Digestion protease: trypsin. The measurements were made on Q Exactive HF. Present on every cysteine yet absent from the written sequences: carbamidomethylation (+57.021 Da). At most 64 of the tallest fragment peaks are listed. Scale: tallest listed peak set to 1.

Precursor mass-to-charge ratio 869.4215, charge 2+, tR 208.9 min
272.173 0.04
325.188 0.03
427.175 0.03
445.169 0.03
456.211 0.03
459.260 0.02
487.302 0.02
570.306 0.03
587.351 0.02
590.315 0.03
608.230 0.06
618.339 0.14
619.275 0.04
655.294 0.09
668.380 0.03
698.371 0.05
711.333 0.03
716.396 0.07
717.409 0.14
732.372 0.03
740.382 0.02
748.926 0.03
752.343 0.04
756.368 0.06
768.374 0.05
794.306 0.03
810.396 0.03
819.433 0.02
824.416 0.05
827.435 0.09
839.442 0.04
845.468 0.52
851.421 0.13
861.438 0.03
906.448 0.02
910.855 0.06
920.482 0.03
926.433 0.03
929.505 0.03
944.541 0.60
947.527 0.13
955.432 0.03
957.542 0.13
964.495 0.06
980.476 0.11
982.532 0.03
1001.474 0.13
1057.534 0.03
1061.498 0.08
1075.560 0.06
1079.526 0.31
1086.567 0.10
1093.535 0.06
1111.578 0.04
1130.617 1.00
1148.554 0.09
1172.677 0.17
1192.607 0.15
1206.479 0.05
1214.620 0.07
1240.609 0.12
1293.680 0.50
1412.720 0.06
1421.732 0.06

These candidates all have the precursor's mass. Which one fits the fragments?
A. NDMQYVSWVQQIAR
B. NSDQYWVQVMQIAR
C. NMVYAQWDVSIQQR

B, which is NSDQYWVQVMQIAR.

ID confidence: 99%
Interpreted peaks:
| m/z | ion |
|---|---|
| 445.169 | b(4) |
| 487.302 | y(4) |
| 608.230 | b(5) |
| 618.339 | y(5) |
| 717.409 | y(6) |
| 794.306 | b(6) |
| 845.468 | y(7) |
| 944.541 | y(8) |
| 1130.617 | y(9) |
| 1293.680 | y(10) |
| 1421.732 | y(11) |